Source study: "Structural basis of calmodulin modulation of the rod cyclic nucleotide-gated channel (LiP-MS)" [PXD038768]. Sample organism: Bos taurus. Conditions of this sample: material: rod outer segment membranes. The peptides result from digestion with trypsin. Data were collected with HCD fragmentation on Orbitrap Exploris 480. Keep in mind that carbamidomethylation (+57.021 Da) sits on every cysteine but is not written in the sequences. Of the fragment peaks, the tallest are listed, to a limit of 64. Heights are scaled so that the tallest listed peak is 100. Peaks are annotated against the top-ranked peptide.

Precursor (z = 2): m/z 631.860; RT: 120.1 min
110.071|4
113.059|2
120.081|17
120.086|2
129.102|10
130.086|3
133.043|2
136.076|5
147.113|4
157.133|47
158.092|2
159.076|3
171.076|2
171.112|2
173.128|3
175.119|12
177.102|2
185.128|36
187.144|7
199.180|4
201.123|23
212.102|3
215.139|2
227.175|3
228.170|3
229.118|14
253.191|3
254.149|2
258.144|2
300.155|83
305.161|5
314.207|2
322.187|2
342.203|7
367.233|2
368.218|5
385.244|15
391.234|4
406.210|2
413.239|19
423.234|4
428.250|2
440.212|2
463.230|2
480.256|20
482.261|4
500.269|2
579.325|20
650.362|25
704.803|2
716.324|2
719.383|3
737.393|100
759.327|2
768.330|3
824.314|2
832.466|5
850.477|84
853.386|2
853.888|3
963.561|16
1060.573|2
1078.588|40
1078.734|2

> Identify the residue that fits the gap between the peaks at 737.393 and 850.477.
Spacing 113.084 -> leucine or isoleucine (L/I), residue mass 113.084.

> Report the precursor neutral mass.
Multiplying (m/z − 1.00728) by 2 gives a neutral mass of 1261.705 Da.

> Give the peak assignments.
y7 737.393 | y8 850.477 | b3 300.155 | a2 157.133 | y10 1078.588 | b2 185.128 | y6 650.362 | internal-LS 201.123 | y4 480.256 | y5 579.325 | b4 413.239 | imm F 120.081 | y9 963.561 | a4 385.244 | internal-LD 229.118 | y1 175.119 | internal-LDI 342.203 | y2-NH3 305.161 | y8-H2O 832.466 | internal-IL-CO 199.180 | y3 423.234 | internal-IL 227.175 | internal-LS-CO 173.128 | y7-H2O 719.383 | internal-SA 159.076 | y2 322.187 | internal-SAV 258.144 | y10-H2O 1060.573 | y4-NH3 463.230 | internal-ILS 314.207 | y1-NH3 158.092 | internal-AV 171.112 | y3-NH3 406.210

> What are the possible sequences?
ALDILSAVGTFR (confident, 99%)

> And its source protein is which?
Retinal guanylyl cyclase 1 (GUCY2D, P55203), residues 958 to 969.

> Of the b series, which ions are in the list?
b2, b3 and b4.